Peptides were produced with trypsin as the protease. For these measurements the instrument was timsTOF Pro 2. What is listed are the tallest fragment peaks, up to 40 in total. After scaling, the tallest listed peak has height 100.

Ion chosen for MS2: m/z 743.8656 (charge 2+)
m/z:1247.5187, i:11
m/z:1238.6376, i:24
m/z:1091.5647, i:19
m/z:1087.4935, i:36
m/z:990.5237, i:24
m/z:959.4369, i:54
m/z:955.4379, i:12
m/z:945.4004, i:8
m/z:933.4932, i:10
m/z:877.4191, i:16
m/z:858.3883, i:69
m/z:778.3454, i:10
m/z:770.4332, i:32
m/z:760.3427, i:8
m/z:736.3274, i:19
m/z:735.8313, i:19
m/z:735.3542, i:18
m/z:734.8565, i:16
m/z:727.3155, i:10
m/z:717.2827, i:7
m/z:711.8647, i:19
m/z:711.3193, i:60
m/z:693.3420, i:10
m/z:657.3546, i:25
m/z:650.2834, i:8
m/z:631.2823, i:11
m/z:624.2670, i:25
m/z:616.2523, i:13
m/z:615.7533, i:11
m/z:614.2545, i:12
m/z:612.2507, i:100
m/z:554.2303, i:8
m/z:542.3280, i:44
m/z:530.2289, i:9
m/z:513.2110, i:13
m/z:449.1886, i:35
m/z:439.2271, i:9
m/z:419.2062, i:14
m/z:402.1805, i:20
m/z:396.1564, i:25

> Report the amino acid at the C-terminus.
Lysine, K.

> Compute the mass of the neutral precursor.
Multiplying (m/z − 1.00728) by 2 gives a neutral mass of 1485.717 Da.

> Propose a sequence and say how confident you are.
TM[Oxidation]FTGYLDPVQAK (prob. 0.99)

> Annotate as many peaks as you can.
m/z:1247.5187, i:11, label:unassigned
m/z:1238.6376, i:24, label:y11
m/z:1091.5647, i:19, label:y10
m/z:1087.4935, i:36, label:unassigned
m/z:990.5237, i:24, label:y9
m/z:959.4369, i:54, label:unassigned
m/z:955.4379, i:12, label:unassigned
m/z:945.4004, i:8, label:b8
m/z:933.4932, i:10, label:y8
m/z:877.4191, i:16, label:unassigned
m/z:858.3883, i:69, label:unassigned
m/z:778.3454, i:10, label:unassigned
m/z:770.4332, i:32, label:y7
m/z:760.3427, i:8, label:unassigned
m/z:736.3274, i:19, label:unassigned
m/z:735.8313, i:19, label:unassigned
m/z:735.3542, i:18, label:p-NH3^2+
m/z:734.8565, i:16, label:p-H2O^2+
m/z:727.3155, i:10, label:unassigned
m/z:717.2827, i:7, label:b6
m/z:711.8647, i:19, label:p-CH4SO^2+
m/z:711.3193, i:60, label:unassigned
m/z:693.3420, i:10, label:y12^2+
m/z:657.3546, i:25, label:y6
m/z:650.2834, i:8, label:unassigned
m/z:631.2823, i:11, label:unassigned
m/z:624.2670, i:25, label:unassigned
m/z:616.2523, i:13, label:unassigned
m/z:615.7533, i:11, label:unassigned
m/z:614.2545, i:12, label:unassigned
m/z:612.2507, i:100, label:unassigned
m/z:554.2303, i:8, label:b5
m/z:542.3280, i:44, label:y5
m/z:530.2289, i:9, label:unassigned
m/z:513.2110, i:13, label:unassigned
m/z:449.1886, i:35, label:unassigned
m/z:439.2271, i:9, label:unassigned
m/z:419.2062, i:14, label:unassigned
m/z:402.1805, i:20, label:unassigned
m/z:396.1564, i:25, label:b3

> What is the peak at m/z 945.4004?
For m/z 945.4004, the assignment is b8: the first 8 residues (TMFTGYLD), charge 1+.